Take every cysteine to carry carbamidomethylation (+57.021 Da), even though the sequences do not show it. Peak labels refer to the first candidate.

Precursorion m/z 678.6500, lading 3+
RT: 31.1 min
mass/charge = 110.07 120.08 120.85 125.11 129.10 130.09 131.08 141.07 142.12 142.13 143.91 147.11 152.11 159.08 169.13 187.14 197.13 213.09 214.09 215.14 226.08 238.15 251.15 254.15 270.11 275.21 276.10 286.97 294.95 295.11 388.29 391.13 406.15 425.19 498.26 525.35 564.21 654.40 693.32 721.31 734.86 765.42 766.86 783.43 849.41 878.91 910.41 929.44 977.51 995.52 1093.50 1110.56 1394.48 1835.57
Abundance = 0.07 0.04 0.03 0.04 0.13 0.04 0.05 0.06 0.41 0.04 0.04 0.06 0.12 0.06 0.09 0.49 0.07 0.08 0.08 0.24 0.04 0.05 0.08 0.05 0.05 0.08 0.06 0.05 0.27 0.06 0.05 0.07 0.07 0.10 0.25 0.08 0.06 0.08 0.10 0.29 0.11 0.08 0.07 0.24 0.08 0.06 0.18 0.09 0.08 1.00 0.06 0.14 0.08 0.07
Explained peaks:
y1	147.11
y2	275.21
y3	388.29
y4	525.35
y5	654.40
y6	783.43
y8	995.52
y8++	498.26
y11++	693.32
y12++	766.86
y15++	910.41
b2	215.14
y1-H2O	129.10
y1-NH3	130.09
y6-H2O	765.42
y8-H2O	977.51
y12-CH4SO++	734.86
b2-H2O	197.13
b3-H2O	254.15
a2	187.14
internal TG-CO	131.08
internal TG-H2O	141.07
internal TG	159.08
internal DP	213.09
internal HL	251.15
internal M[Oxidation]Q	276.10
internal FM[Oxidation]	295.11
internal M[Oxidation]QD	391.13
internal PDEEHL	721.31
immonium H	110.07
immonium F	120.08
Candidate sequences:
* LTGTEFM[Oxidation]QDPDEEHLKK (good)
Mods: oxidation on M7 | Theoretical neutral mass: 2032.9412 Da | Precursor mass error: -6.4 ppm | Intensity explained: 67% | Bonds covered: 10 of 16 | Source protein: PDZ and LIM domain protein 7 (PDLIM7, Q9NR12) | Location: 173-189 | Observed mass: 2032.928 Da | Residues the ladder does not order: L1-T2, G3-E5, M7-D9, P10-D11

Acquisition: Organism(s): Homo sapiens. Peptides were fragmented with HCD.